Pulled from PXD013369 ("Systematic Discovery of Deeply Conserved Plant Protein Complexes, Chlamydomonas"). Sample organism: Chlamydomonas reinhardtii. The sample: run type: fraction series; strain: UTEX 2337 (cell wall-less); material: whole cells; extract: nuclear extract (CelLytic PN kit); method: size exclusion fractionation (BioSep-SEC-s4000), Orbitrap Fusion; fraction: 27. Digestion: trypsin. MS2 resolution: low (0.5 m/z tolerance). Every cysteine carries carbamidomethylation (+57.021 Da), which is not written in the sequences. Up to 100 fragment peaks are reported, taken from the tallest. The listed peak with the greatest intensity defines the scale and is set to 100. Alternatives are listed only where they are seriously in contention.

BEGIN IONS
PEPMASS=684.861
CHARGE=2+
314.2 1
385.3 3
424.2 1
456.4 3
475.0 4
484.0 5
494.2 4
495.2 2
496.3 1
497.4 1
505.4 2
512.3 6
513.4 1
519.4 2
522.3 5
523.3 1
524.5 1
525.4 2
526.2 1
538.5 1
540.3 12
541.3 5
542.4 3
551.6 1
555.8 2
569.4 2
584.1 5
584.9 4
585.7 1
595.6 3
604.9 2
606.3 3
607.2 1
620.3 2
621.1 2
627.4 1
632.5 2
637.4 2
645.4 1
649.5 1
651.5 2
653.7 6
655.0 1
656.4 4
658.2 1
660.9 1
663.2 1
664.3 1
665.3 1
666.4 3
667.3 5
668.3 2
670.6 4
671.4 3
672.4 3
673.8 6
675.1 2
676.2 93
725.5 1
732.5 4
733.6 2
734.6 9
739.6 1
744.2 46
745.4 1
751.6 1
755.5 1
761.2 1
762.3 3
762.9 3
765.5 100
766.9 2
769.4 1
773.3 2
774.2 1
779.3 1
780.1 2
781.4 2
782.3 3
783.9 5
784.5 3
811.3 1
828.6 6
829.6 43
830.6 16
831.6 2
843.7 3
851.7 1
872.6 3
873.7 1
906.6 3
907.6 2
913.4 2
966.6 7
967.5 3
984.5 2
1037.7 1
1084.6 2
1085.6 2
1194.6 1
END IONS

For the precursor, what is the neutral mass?
In daltons, 1367.707, from (m/z − 1.00728) × 2.

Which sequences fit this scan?
EAMAHPYLAPIR (confidence 99%)

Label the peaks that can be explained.
y4 at 456.4, a5 at 512.3, b5-H2O at 522.3, b5-H2O 13C at 523.3, b5 at 540.3, b5 13C at 541.3, y10²⁺ at 584.9, parent-H2O²⁺ at 676.2, y6 at 732.5, b7-H2O at 782.3, y7 at 829.6, y7 13C at 830.6, b8 at 913.4, b9 at 984.5